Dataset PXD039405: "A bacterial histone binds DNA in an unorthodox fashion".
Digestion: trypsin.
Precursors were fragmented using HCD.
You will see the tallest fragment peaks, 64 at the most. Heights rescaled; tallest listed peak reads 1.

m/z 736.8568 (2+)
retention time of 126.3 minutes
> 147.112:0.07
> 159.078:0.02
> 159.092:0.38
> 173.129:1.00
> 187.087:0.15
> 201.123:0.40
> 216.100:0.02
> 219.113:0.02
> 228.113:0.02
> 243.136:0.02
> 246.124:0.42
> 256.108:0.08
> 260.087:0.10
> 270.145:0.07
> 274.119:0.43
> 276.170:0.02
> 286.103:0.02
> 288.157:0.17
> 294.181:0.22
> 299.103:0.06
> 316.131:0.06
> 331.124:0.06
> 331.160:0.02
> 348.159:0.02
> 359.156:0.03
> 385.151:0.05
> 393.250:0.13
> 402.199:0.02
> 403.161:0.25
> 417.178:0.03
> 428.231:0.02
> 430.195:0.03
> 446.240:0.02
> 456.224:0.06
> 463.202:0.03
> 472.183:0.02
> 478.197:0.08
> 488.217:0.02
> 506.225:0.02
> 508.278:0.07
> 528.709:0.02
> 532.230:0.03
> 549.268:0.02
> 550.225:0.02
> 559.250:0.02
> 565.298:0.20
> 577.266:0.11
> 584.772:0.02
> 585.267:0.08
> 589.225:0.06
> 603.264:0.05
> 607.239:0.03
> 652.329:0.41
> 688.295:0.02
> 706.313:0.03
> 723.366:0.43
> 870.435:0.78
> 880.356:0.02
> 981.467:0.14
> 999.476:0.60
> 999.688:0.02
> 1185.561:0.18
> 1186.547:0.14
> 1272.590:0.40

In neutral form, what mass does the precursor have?
Subtract 1.00728 from the m/z and multiply the result by 2: 1471.699 Da.

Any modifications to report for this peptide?
Modifications to report: none.

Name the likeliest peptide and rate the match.
- SISWEFASGDVFK | 99%

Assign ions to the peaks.
a2 = 173.129; y8 = 870.435; y9 = 999.476; y7 = 723.366; SW internal = 274.119; SW-CO internal = 246.124; y6 = 652.329; y11 = 1272.590; b2 = 201.123; imm. W = 159.092; SWE internal = 403.161; y2 = 294.181; y5 = 565.298; y10 = 1185.561; b3 = 288.157; y9-H2O = 981.467; y3 = 393.250; SGD internal = 260.087; b5-H2O = 585.267; SW-H2O internal = 256.108; y4 = 508.278; b3-H2O = 270.145; y1 = 147.112; ASGD internal = 331.124; b4-H2O = 456.224; WE internal = 316.131; SWE-H2O internal = 385.151; SGDV internal = 359.156; y2-H2O = 276.170; y10-NH3++ = 584.772; ASG internal = 216.100; FA internal = 219.113

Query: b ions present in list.
b2 and b3.